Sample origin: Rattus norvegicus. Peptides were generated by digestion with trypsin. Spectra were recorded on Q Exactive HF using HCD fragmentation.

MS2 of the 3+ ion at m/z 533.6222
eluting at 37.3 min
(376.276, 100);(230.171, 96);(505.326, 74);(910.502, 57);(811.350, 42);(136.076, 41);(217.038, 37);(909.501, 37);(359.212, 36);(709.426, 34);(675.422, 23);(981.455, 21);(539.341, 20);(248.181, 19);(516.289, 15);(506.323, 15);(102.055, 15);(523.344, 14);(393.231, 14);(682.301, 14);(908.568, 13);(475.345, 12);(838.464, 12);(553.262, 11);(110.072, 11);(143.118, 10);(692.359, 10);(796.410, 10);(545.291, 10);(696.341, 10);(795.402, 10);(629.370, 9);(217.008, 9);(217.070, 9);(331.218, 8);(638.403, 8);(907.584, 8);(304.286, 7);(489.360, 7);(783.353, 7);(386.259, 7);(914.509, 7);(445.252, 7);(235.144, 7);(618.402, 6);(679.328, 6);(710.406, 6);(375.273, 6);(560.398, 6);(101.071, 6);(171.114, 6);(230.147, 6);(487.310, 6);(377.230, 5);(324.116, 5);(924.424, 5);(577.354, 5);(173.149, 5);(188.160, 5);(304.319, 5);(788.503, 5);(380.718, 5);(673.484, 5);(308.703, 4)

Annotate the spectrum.
- 376.276: y1 +K[TMT6plex]
- 505.326: y2 +E
- 618.402: y3 +L
- 675.422: y4 +G
- 788.503: y5 +L
- 393.231: b1 +[TMT6plex]-Y
- 553.262: b2 +C[Carbamidomethyl]
- 682.301: b3 +E
- 811.350: b4 +E
- 924.424: b5 +L
- 981.455: b6 +G
- 487.310: y2-H2O
- 783.353: a4
- 102.055: imm(E)
- 136.076: imm(Y)
- 230.171: tag ion

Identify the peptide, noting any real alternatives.
[TMT6plex]-YC[Carbamidomethyl]EELGLEK[TMT6plex] (0.99)

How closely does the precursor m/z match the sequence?
From the calculated m/z, 533.6215, an error of +1.3 ppm follows.

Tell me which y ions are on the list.
y1, y2, y3, y4 and y5.